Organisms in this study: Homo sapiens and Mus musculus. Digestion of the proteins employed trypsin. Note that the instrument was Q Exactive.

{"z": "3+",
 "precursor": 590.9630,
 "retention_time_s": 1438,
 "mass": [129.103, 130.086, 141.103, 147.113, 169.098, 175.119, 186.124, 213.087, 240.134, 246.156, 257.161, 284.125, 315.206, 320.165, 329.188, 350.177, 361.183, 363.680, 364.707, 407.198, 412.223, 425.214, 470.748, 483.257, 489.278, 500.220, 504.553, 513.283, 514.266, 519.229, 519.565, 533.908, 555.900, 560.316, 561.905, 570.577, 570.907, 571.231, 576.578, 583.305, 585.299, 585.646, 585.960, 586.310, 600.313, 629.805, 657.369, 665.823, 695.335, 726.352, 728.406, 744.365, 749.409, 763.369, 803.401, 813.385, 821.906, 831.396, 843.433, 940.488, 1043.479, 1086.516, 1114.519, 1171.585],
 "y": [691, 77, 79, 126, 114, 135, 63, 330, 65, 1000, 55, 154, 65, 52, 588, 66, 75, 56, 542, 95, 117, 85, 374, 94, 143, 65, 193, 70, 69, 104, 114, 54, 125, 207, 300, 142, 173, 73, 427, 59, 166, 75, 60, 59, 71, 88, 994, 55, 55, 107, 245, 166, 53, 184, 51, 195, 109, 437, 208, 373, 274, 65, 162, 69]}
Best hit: KGAANASGSSPDAPAKDAR, probability 99%
PTMs: none; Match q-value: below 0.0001; Observed mass: 1769.867 Da; Order not fixed by the main ion series: K1-G2, A4-A6, G8-S9
Fragment matches: 175.119 y1, 246.156 y2, 361.183 y3, 489.278 y4, 560.316 y5, 657.369 y6, 329.188 y6^2+, 728.406 y7, 364.707 y7^2+, 843.433 y8, 940.488 y9, 470.748 y9^2+, 514.266 y10^2+, 629.805 y13^2+, 186.124 b2, 257.161 b3, 513.283 b6, 600.313 b7, 744.365 b9, 831.396 b10, 1043.479 b12, 1114.519 b13, 763.369 b17^2+, 169.098 b2-NH3, 240.134 b3-NH3, 425.214 b5-NH3, 320.165 b8-H2O^2+, 726.352 b9-H2O, 363.680 b9-H2O^2+, 813.385 b10-H2O, 407.198 b10-H2O^2+, 803.401 a10, 1086.516 a13, 213.087 internal-PD, 284.125 internal-PDA, 412.223 internal-PAKD, 483.257 internal-PAKDA